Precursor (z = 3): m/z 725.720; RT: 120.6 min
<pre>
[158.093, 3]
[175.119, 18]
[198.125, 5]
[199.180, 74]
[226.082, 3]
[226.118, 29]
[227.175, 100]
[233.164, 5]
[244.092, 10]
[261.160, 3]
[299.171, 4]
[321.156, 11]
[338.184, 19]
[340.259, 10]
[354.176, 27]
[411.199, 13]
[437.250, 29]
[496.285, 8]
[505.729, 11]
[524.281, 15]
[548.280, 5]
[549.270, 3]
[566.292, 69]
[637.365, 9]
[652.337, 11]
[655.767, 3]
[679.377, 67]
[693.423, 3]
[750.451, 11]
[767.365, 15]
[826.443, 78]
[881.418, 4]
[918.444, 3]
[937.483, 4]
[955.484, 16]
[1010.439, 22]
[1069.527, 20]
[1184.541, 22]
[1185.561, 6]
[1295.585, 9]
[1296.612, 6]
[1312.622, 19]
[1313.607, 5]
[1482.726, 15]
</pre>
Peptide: LLIPQQGIQDNEFIEVYR (confidence 0.99)
Modified residues: none; Monoisotopic mass: 2174.1372 Da; Intensity explained: 89%; Bonds covered: 14 of 17; Species: Chlamydomonas reinhardtii; Measured neutral mass: 2174.138 Da
What each peak is: 175.119 y1, 338.184 y2, 437.250 y3, 566.292 y4, 679.377 y5, 826.443 y6, 955.484 y7, 1069.527 y8, 1184.541 y9, 1312.622 y10, 1482.726 y12, 918.444 y15²⁺, 227.175 b2, 340.259 b3, 693.423 b6, 750.451 b7, 158.093 y1-NH3, 321.156 y2-NH3, 548.280 y4-H2O, 549.270 y4-NH3, 937.483 y7-H2O, 1295.585 y10-NH3, 199.180 a2, 198.125 int PQ-CO, 226.118 int PQ, 233.164 int FI-CO, 244.092 int QD, 261.160 int FI, 299.171 int QGI, 354.176 int PQQ, 411.199 int PQQG, 524.281 int PQQGI, 652.337 int PQQGIQ

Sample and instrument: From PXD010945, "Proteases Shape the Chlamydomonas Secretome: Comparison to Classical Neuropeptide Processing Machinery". In terms of species, the sample is from Chlamydomonas reinhardtii. Conditions of this sample: material: soluble secretome of mating gametes; extract: SDS-PAGE gel slice, tryptic digest. Digested with trypsin. Tandem mass spectra were obtained on Orbitrap Fusion.